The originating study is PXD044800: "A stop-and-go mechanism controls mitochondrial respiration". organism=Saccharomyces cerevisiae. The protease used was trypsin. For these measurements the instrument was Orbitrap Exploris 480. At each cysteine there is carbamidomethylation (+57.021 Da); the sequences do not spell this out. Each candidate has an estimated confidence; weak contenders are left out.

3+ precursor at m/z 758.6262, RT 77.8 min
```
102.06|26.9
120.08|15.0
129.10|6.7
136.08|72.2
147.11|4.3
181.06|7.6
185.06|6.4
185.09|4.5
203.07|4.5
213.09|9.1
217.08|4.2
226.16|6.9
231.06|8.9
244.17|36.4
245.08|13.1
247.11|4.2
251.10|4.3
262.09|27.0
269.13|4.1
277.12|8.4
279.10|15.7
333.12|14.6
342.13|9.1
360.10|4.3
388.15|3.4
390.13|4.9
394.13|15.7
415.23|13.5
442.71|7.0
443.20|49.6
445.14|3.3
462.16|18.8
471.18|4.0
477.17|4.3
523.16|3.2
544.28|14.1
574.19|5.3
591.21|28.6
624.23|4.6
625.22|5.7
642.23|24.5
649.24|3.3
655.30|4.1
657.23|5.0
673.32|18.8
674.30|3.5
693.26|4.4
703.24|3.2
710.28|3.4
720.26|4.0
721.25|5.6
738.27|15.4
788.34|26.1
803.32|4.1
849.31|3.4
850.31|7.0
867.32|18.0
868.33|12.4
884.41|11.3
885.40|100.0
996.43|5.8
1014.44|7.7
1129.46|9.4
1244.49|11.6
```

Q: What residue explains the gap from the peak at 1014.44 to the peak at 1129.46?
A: The separation is 115.02, consistent with aspartate (D) at residue mass 115.03.

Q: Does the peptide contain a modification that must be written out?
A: Yes - oxidation on M2 and deamidation on Q15.

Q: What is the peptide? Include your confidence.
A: NM(+15.99)AEEFEYDDEPDEQ(+0.98)GNPK, 0.95

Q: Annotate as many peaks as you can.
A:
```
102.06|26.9 imm. E
120.08|15.0 imm. F
129.10|6.7 y1-H2O
136.08|72.2 imm. Y
147.11|4.3 y1
181.06|7.6 unassigned
185.06|6.4 unassigned
185.09|4.5 internal PD-CO
203.07|4.5 internal DD-CO
213.09|9.1 internal PD
217.08|4.2 internal DE-CO
226.16|6.9 y2-H2O
231.06|8.9 internal DD
244.17|36.4 y2
245.08|13.1 internal DE
247.11|4.2 unassigned
251.10|4.3 internal YD-CO
262.09|27.0 b2
269.13|4.1 b3-CH4SO
277.12|8.4 internal EF
279.10|15.7 internal YD
333.12|14.6 b3
342.13|9.1 internal DEP
360.10|4.3 internal DDE
388.15|3.4 unassigned
390.13|4.9 unassigned
394.13|15.7 internal YDD
415.23|13.5 y4
442.71|7.0 unassigned
443.20|49.6 y8++
445.14|3.3 b4-NH3
462.16|18.8 b4
471.18|4.0 internal EPDE
477.17|4.3 internal M(+15.99)AEE
523.16|3.2 internal EYDD
544.28|14.1 y5
574.19|5.3 b5-NH3
591.21|28.6 b5
624.23|4.6 unassigned
625.22|5.7 unassigned
642.23|24.5 internal PDEQ(+0.98)GN
649.24|3.3 unassigned
655.30|4.1 y6-H2O
657.23|5.0 unassigned
673.32|18.8 y6
674.30|3.5 unassigned
693.26|4.4 unassigned
703.24|3.2 unassigned
710.28|3.4 a6
720.26|4.0 b6-H2O
721.25|5.6 b6-NH3
738.27|15.4 b6
788.34|26.1 y7
803.32|4.1 b7-CH4SO
849.31|3.4 b7-H2O
850.31|7.0 unassigned
867.32|18.0 b7
868.33|12.4 unassigned
884.41|11.3 unassigned
885.40|100.0 y8
996.43|5.8 y9-H2O
1014.44|7.7 y9
1129.46|9.4 y10
1244.49|11.6 y11
```

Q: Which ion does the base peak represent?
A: m/z 885.40, ion y8, the last 8 residues (PDEQGNPK), charge 1+.

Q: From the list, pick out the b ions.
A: b2, b3, b4, b5, b6 and b7.